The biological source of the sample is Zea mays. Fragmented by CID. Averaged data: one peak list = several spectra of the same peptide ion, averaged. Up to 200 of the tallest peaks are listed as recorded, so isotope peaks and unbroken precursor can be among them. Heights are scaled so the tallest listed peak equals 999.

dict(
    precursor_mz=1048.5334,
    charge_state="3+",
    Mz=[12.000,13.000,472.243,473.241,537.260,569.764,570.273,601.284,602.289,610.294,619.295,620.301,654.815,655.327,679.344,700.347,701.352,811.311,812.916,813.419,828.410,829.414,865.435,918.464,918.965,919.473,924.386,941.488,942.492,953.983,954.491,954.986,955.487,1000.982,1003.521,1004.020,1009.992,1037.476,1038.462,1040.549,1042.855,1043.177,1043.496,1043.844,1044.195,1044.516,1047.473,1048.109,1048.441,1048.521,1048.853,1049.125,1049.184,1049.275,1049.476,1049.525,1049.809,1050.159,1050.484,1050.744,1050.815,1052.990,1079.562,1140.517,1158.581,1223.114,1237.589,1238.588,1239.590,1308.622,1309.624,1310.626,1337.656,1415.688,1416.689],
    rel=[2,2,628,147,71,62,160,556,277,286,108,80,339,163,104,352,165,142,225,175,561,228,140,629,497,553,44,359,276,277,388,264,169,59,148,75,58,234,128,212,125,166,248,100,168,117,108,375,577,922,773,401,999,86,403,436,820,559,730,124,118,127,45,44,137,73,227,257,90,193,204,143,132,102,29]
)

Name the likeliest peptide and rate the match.
HGDPTSSELLTVAPNPIGETSVIQVEPEAR, probability 0.99

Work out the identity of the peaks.
472.243 = y4; 473.241 = y4 isotope; 569.764 = b11++; 601.284 = y5; 602.289 = y5 isotope; 610.294 = b12-H2O++; 619.295 = b12++; 654.815 = b13++; 655.327 = b13++ isotope; 679.344 = y12++; 700.347 = y6; 701.352 = y6 isotope; 811.311 = b8; 812.916 = y15++; 813.419 = y15++ isotope; 828.410 = y7; 829.414 = y7 isotope; 865.435 = b17++; 918.464 = y17++; 918.965 = y17++ isotope; 919.473 = y17++ 2nd isotope; 924.386 = b9; 941.488 = y8; 942.492 = y8 isotope; 953.983 = y18++; 954.491 = y18++ isotope; 954.986 = y18++ 2nd isotope; 955.487 = y18++ 3rd isotope; 1003.521 = y19++; 1004.020 = y19++ isotope; 1037.476 = b10; 1040.549 = y9; 1042.855 = prec-NH3+++; 1043.177 = prec-NH3+++ isotope; 1043.496 = b21-H2O++; 1048.521 = prec+++; 1048.853 = prec+++ isotope; 1049.184 = prec+++ 2nd isotope; 1049.525 = prec+++ 3rd isotope; 1158.581 = b23++; 1223.114 = y23-NH3++; 1237.589 = b12; 1238.588 = b12 isotope; 1239.590 = b12 2nd isotope; 1308.622 = b13; 1309.624 = b13 isotope; 1310.626 = b13 2nd isotope

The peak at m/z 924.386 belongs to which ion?
m/z 924.386 is due to b9, that is, the first 9 residues (HGDPTSSEL), charge 1+.

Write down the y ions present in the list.
y4, y5, y6, y7, y8, y9, y12, y15, y17, y18 and y19.